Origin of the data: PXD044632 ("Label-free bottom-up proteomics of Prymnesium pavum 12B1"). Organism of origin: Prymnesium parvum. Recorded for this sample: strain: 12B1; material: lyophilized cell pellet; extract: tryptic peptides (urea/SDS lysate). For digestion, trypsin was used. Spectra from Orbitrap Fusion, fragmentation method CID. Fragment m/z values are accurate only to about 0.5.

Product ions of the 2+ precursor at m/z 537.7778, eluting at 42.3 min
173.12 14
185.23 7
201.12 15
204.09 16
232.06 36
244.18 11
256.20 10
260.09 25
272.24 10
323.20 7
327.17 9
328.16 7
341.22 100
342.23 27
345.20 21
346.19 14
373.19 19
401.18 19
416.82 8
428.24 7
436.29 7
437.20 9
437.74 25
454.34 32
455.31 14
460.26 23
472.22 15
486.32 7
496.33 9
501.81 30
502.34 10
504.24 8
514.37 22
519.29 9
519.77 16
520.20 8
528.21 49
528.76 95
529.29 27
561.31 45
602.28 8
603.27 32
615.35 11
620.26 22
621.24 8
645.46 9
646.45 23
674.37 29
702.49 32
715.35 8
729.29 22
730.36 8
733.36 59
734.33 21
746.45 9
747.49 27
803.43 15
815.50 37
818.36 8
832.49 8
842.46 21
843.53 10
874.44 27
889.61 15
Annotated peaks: y2 +GR = 232.06 | y3 +N = 346.19 | y4 +N = 460.26 | y5 +T = 561.31 | y6 +L = 674.37 | y7 +E = 803.43 | y8 +A = 874.44 | y8 2+ = 437.74 | b2 +SL = 201.12 | b3 +A = 272.24 | b4 +E = 401.18 | b5 +L = 514.37 | b6 +T = 615.35 | b7 +N = 729.29 | b5-H2O = 496.33 | a2 = 173.12 | a3 = 244.18 | a4 = 373.19 | a5 = 486.32 | prec-H2O 2+ = 528.76 | b7 isotope = 730.36
Candidates:
- SLAELTNNGR | 99%
Mods: none
Mass error: -5.1 ppm
Share of listed intensity explained: 36%
Backbone bonds with an ion: 7 of 9
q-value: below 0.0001
Species: Prymnesium parvum
Order taken from the database: S1-L2, G9-R10